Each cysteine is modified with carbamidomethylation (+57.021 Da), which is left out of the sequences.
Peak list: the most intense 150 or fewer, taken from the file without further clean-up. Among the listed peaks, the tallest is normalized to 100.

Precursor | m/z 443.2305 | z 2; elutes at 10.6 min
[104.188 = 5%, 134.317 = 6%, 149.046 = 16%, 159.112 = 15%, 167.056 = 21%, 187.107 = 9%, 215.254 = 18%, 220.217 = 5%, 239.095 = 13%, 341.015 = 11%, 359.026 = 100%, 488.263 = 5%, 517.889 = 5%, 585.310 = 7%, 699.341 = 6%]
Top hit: SVNPQQGR (0.90)
PTMs: none; Theoretical neutral mass: 884.4464 Da; Precursor error: +0.0 ppm; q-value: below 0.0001; From protein: Signal peptidase I (lepB, P9WKA1); Position in protein: 287-294; Taxon: Mycobacterium tuberculosis; Neutral mass: 884.446 Da
What each peak is:
  159.112 a2+
  187.107 b2+
  488.263 y4+
  585.310 y5+
  699.341 y6+

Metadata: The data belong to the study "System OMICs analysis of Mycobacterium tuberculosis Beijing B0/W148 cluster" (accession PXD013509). Sample species: Mycobacterium tuberculosis. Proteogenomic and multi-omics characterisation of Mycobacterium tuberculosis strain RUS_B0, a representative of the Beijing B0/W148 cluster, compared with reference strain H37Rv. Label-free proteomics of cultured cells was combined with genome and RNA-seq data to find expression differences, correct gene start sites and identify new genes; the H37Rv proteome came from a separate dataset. Sample conditions: material: cells; medium: Middlebrook 7H9 with OADC; extract: whole-cell lysate, in-gel trypsin digest. The digest was prepared with trypsin. Acquisition instrument: Q Exactive.